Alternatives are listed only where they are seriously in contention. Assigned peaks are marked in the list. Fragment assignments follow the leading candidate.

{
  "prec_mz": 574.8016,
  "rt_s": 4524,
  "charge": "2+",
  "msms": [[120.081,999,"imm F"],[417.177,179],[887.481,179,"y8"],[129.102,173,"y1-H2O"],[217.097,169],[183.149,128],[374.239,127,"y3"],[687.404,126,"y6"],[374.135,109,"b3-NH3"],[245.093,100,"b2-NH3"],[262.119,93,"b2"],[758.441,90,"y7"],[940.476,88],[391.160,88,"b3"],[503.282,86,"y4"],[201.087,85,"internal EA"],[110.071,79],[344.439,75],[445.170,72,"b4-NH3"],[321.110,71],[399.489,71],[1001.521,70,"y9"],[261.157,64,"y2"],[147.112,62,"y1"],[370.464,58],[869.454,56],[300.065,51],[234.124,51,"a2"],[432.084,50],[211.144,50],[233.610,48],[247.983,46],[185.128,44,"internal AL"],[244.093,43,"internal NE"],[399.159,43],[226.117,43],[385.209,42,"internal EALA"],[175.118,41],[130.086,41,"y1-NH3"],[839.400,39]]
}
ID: FNEALAELNK
Reliability: very high, 99%
PTMs: none
Monoisotopic mass: 1147.5873 Da
Backbone bonds with an ion: 8 of 9
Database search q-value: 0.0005
Measured neutral mass: 1147.589 Da
Residues whose order the peaks leave open: L5-A6

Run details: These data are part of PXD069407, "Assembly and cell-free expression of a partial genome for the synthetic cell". The protease used was trypsin. Measurements were performed with Q Exactive as the instrument.